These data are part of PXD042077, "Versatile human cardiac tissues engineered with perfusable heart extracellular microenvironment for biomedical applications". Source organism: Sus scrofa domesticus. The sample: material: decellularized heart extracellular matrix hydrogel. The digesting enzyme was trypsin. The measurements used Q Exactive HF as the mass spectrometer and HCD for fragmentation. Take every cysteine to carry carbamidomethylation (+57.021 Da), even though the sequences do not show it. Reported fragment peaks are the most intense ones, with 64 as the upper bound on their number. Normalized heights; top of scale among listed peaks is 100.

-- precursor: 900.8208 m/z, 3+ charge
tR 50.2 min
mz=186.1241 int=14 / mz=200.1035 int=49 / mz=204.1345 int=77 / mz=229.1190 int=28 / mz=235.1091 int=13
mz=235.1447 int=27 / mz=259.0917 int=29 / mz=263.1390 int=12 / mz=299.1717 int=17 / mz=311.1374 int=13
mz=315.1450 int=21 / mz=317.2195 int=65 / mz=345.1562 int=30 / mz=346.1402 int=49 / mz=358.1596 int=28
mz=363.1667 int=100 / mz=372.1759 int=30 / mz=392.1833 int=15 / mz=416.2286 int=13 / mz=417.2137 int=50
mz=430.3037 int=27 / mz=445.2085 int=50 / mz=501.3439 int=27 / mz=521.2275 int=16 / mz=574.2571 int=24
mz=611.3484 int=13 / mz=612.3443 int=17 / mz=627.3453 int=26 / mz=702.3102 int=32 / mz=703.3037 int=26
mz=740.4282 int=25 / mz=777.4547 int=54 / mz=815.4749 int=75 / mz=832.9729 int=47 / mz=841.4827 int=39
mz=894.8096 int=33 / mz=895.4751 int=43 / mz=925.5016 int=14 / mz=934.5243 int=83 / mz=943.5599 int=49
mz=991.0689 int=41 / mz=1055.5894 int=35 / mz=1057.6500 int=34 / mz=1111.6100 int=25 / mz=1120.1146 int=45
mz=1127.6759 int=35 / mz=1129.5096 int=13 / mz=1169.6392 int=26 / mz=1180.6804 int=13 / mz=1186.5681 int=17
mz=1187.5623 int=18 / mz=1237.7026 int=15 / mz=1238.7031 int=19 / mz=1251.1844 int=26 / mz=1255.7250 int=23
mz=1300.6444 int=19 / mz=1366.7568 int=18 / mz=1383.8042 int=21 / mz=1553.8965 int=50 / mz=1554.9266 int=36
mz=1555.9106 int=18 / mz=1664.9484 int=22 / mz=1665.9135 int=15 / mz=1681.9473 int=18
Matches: {"QAYVEELWQGLQQALKGQEALLGK": 0.99}
Mods: none
Formula: C122H194N32O37
Precursor error: +4.6 ppm
Intensity explained: 84%
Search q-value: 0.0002
Measured neutral mass: 2699.441 Da
Residues the ladder does not order: Q1-A2, G10-L11, A14-L15, G17-E19, G23-K24
Assigned peaks:
y2-H2O	186.1241
b2	200.1035
y2	204.1345
internal VE	229.1190
internal AY	235.1091
internal YV-CO	235.1447
internal EE	259.0917
internal YV	263.1390
internal QGL	299.1717
internal WQ	315.1450
y3	317.2195
b3-H2O	345.1562
b3-NH3	346.1402
internal VEE	358.1596
b3	363.1667
internal EEL	372.1759
internal YVE	392.1833
y4	430.3037
b4-NH3	445.2085
y5	501.3439
internal YVEE	521.2275
b5-NH3	574.2571
b6-H2O	702.3102
b6-NH3	703.3037
y7-H2O	740.4282
y15++	777.4547
y8	815.4749
y16-NH3++	832.9729
y16++	841.4827
precursor-H2O+++	894.8096
y17-H2O++	925.5016
y17++	934.5243
y9	943.5599
y18++	991.0689
y19++	1055.5894
y20-NH3++	1111.6100
y20++	1120.1146
y11	1127.6759
y21++	1169.6392
b10-H2O	1186.5681
b10-H2O 13C	1187.5623
y12-NH3	1238.7031
y22++	1251.1844
y12	1255.7250
b11-NH3	1300.6444
y13-NH3	1366.7568
y13	1383.8042
y15	1553.8965
y16-NH3	1664.9484
y16	1681.9473